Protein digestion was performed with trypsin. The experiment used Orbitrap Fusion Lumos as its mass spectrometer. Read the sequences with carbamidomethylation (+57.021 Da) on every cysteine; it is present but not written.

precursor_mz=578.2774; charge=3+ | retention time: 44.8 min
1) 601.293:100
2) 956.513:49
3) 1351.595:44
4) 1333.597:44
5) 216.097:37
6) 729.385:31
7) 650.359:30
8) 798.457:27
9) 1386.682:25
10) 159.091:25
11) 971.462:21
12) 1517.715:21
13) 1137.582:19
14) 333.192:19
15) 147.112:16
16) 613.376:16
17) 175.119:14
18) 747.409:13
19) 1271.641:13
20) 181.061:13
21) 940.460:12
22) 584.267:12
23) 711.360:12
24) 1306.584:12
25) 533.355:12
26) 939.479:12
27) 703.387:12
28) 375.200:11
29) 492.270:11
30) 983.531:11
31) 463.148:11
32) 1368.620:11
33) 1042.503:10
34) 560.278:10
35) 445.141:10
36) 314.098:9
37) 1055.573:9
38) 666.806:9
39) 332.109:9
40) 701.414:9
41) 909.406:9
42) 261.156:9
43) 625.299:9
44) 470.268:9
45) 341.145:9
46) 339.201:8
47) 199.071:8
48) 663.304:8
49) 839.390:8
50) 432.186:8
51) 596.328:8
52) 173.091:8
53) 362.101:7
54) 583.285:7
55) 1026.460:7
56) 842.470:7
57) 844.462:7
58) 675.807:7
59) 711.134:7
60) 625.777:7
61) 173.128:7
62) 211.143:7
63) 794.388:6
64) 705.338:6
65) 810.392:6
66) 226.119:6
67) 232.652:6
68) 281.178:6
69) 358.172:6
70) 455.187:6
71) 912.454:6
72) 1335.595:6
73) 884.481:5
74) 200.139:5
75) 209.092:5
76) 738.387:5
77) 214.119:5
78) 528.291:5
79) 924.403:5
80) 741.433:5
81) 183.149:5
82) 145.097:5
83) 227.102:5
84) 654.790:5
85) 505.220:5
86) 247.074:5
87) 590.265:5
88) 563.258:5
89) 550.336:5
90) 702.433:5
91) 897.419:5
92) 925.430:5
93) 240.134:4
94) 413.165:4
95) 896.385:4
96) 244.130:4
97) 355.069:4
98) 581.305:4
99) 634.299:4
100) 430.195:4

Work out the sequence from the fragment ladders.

Converting the precursor at m/z 578.2774 (3+) to neutral mass gives 1731.810 Da.

y ladder (C-terminus first), start = water + proton (19.018):
y1 147.112: +128.094 = K
y2 261.156: +114.044 = N
y3 375.200: +114.044 = N
y5 601.293: +226.093 = a gap consistent with E + P
y6 729.385: +128.092 = K
y7 842.470: +113.085 = L/I
y8 956.513: +114.043 = N
y9 1055.573: +99.060 = V
y11 1271.641: +216.068 = a gap consistent with D + T, or E + S
y12 1386.682: +115.041 = D
y13 1517.715: +131.033 = M
MH+ minus the last y ion: 215.10 = a gap consistent with N + T, or Q + S

These steps get as far as [gap 215.10]MD[gap 216.068]VNLK[gap 226.093]NNK, leaving the gaps open. Leu and Ile weigh the same, so both are written L.

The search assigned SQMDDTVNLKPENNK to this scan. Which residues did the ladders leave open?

SQ accounts for the 215.10 gap (calc. 215.091).
DT accounts for the 216.068 gap (calc. 216.075).
PE accounts for the 226.093 gap (calc. 226.095).
Whole peptide: calculated 1731.810 Da, measured 1731.810.

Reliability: very strong, 99%
Ion assignments:
  147.112 y1+
  261.156 y2+
  375.200 y3+
  601.293 y5+
  729.385 y6+
  842.470 y7+
  956.513 y8+
  1055.573 y9+
  528.291 y9++
  1271.641 y11+
  1386.682 y12+
  1517.715 y13+
  216.097 b2+
  244.130 y2-NH3+
  358.172 y3-NH3+
  583.285 y5-H2O+
  584.267 y5-NH3+
  939.479 y8-NH3+
  199.071 b2-NH3+
  445.141 b4-NH3+
  314.098 int DDT-H2O
  332.109 int DDT
  341.145 int PEN
  362.101 int MDD
  430.195 int DTVN
  455.187 int PENN
  463.148 int MDDT